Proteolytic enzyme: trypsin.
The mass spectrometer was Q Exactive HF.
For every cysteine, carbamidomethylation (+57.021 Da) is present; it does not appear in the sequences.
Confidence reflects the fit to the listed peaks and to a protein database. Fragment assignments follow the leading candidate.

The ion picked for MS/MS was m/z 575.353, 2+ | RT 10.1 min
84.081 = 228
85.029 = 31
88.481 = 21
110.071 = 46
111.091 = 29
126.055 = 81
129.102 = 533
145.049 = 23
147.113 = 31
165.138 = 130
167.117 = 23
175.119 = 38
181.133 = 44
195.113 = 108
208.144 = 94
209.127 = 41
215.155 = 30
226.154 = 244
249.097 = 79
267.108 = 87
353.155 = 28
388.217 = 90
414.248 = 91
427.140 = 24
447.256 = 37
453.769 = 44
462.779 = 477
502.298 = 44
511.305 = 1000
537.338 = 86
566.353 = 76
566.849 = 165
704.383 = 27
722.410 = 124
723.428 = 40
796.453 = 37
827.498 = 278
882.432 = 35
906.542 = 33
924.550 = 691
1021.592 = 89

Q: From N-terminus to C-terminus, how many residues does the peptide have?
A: The peptide has 11 residues.

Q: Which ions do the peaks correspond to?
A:
- immonium K-NH3, 84.081
- y1-H2O, 129.102
- y1, 147.113
- internal PP-CO, 167.117
- internal PP, 195.113
- b2-H2O, 208.144
- b2-NH3, 209.127
- b2, 226.154
- y4, 388.217
- y8++, 414.248
- y9-H2O++, 453.769
- y9++, 462.779
- b10++, 502.298
- y10++, 511.305
- internal PPITK, 537.338
- precursor-H2O++, 566.353
- y8, 827.498
- y9-H2O, 906.542
- y9, 924.550
- y10, 1021.592

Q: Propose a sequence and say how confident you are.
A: KPPPITKPGSK
Conf.: secure, 99%
Other candidates: nothing close

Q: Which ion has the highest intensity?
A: m/z 511.305 represents y10++, namely the last 10 residues (PPPITKPGSK), charge 2+.

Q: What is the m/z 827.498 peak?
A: The signal at m/z 827.498 corresponds to y8, namely the last 8 residues (PITKPGSK), charge 1+.

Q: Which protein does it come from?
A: PPM-type phosphatase domain-containing protein (A0A7M7G8C3), residues 1813 to 1823.